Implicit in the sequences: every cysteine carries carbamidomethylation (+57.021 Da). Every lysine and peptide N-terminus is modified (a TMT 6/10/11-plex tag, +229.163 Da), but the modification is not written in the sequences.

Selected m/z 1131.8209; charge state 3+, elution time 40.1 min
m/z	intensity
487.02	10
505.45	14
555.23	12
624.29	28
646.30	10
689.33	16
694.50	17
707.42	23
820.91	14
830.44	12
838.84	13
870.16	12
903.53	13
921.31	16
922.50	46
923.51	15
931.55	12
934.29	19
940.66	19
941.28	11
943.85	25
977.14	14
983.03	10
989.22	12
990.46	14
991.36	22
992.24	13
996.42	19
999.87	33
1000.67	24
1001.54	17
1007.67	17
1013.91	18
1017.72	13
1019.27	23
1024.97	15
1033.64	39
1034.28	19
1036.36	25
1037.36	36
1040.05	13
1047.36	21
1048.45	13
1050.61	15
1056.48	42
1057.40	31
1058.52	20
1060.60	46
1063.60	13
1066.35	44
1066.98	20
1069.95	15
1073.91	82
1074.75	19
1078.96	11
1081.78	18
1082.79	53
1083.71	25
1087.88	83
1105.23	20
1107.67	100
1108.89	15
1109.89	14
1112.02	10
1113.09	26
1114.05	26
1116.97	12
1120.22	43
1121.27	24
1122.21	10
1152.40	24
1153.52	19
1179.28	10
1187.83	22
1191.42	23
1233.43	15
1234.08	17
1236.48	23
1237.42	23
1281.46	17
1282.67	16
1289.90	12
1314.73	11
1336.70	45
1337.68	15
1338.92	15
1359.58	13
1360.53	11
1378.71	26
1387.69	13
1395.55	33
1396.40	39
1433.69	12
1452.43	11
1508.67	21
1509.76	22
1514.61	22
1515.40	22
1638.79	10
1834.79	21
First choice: HSTS(ph)PSLDSEYNEELNEDDSQSDEK
Match confidence: tentative
Next best: HSTSPSLDSEY(ph)NEELNEDDSQSDEK (speculative); HSTSPSLDS(ph)EYNEELNEDDSQSDEK (speculative); HSTSPS(ph)LDSEYNEELNEDDSQSDEK (speculative)
The doubt is over which residue is modified.
Source protein: Replication factor C subunit 1 (RFC1, P35251)
Protein's organism: Homo sapiens
Measured neutral mass: 3392.441 Da
Matched peaks for the first candidate: y_6 922.50, y_21^2 1336.70, b_23-98^2 1396.40, y_7 1037.36, y_10 1395.55, b_15^2 999.87, b_4-98 624.29, b_8-98 1036.36, y_8 1152.40, b_19^2 1236.48, y_4 707.42, y_18^2 or b_19-98^2 1187.83, b_24^2 1509.76, y_11 1508.67, y_8 13C 1153.52, y_9 1281.46, y_6 13C 923.51, b_22^2 1387.69, b_3 555.23

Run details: The sample was sourced from Homo sapiens. Recorded for this sample: strain: HEK293T; material: cells; extract: phosphopeptide enrichment (Fe-NTA); fraction: 4. Proteins were digested with trypsin. Instrument used: Orbitrap Fusion Lumos. Fragmentation used: CID. Low-resolution MS/MS; allow 0.5 m/z on fragment masses.